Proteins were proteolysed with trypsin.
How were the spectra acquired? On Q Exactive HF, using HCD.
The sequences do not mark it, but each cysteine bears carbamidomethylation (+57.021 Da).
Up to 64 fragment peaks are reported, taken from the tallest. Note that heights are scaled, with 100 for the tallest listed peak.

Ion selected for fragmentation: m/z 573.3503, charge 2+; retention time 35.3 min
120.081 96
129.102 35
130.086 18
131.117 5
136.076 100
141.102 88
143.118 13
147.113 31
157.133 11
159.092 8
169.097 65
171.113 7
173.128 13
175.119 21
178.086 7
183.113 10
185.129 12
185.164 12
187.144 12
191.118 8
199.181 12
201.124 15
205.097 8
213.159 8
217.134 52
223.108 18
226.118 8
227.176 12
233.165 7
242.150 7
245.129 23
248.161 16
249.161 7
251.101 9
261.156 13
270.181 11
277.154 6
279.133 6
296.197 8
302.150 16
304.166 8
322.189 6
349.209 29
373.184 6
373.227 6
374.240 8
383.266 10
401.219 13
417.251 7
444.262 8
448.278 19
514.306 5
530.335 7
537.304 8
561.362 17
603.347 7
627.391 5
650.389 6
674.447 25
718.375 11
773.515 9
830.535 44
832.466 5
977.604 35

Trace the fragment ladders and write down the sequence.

From precursor m/z 573.3503 and charge 2+, the neutral mass comes to 1144.686 Da.

y ladder from the C-terminus, baseline water + proton = 19.018:
y1 147.113: +128.095 = K
y2 248.161: +101.048 = T
y3 349.209: +101.048 = T
y4 448.278: +99.069 = V
y5 561.362: +113.084 = L/I
y6 674.447: +113.085 = L/I
y7 773.515: +99.068 = V
y8 830.535: +57.020 = G
y9 977.604: +147.069 = F
Remaining mass between the last y ion and MH+: 168.09 = tentatively A + P, order unknown

We read the b series from the N-terminus, starting from a proton (1.007):
b2 169.097: +168.090 = tentatively A + P, order unknown
b4 373.184: +204.087 = tentatively F + G, order unknown

So far the sequence reads [168.090]FGVLLVTTK, with masses in place of the unread parts. Read L as L or I.

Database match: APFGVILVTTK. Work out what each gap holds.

- AP: calculated 168.090, observed 168.090
The whole peptide comes to 1144.686 Da, against 1144.686 measured.

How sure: 0.99
Annotation:
147.11	y1 +K
248.16	y2 +T
349.21	y3 +T
448.28	y4 +V
561.36	y5 +L
674.45	y6 +I
773.52	y7 +V
830.54	y8 +G
977.60	y9 +F
169.10	b2 +AP
373.18	b4 +FG
129.10	y1-H2O
130.09	y1-NH3
141.10	a2
173.13	internal VT-CO
183.11	internal VT-H2O
185.16	internal VI-CO
199.18	internal IL-CO
201.12	internal VT
205.10	internal FG
213.16	internal VI
217.13	internal PF-CO
227.18	internal IL
245.13	internal PF
270.18	internal GVI
302.15	internal PFG
304.17	internal FGV
383.27	internal GVIL
401.22	internal PFGV
417.25	internal FGVI
514.31	internal PFGVI
627.39	internal PFGVIL
120.08	immonium F